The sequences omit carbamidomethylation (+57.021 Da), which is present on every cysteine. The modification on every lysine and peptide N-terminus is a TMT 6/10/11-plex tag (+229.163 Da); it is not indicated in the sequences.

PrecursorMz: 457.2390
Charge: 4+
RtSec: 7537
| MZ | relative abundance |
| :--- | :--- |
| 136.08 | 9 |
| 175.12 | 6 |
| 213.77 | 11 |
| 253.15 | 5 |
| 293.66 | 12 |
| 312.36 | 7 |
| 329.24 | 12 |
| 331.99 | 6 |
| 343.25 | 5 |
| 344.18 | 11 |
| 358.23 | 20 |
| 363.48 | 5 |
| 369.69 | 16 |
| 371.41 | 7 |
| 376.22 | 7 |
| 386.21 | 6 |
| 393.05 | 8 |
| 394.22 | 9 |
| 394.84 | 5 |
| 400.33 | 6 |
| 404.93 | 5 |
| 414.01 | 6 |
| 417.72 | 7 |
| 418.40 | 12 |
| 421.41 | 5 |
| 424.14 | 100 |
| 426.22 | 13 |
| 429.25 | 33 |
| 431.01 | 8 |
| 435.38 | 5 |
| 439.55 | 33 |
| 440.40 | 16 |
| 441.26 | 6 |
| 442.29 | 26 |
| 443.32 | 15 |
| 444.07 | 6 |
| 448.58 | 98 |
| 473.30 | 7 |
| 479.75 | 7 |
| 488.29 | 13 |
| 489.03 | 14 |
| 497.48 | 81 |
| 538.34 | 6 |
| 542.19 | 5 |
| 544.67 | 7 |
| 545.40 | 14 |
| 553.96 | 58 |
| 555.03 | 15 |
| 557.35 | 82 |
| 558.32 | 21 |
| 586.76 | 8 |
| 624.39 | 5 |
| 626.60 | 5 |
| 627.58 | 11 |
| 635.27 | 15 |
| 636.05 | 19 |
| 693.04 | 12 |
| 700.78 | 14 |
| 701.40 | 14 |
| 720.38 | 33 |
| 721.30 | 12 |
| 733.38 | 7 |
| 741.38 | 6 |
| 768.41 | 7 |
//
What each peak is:
136.08  imm(Y)
175.12  y(1)
213.77  y(3) 2+
293.66  y(7) 3+
329.24  b(1)
369.69  y(9) 3+
424.14  y(10) 3+
426.22  y(3)
439.55  y(7) 2+
442.29  b(2)
488.29  y(8)-H2O 2+
497.48  y(8) 2+
553.96  y(9) 2+
557.35  b(3)
558.32  b(3) isotope
586.76  b(8) 2+
635.27  y(10) 2+
693.04  y(11) 2+
700.78  b(10) 2+
720.38  b(4)
721.30  b(4) isotope
741.38  y(6)
Call: VLDYIDHSVENHR (99%)
Mods: only the fixed ones
Theoretical neutral mass: 1824.9322 Da
Precursor mass error: -2.9 ppm
Matched intensity: 56%
Cleavage: one end was not made by the enzyme

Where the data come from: Sample species: Rattus norvegicus. Recorded for this sample: strain: Han Wistar (RjHan:WI); time: 12 weeks on diet; diet: CDAA and CSAA animals mixed in one TMT plex. Protease: trypsin. The mass spectrometer used was Orbitrap Fusion Lumos, with CID as the fragmentation method. Fragments were measured at unit resolution, so match them within 0.5 m/z.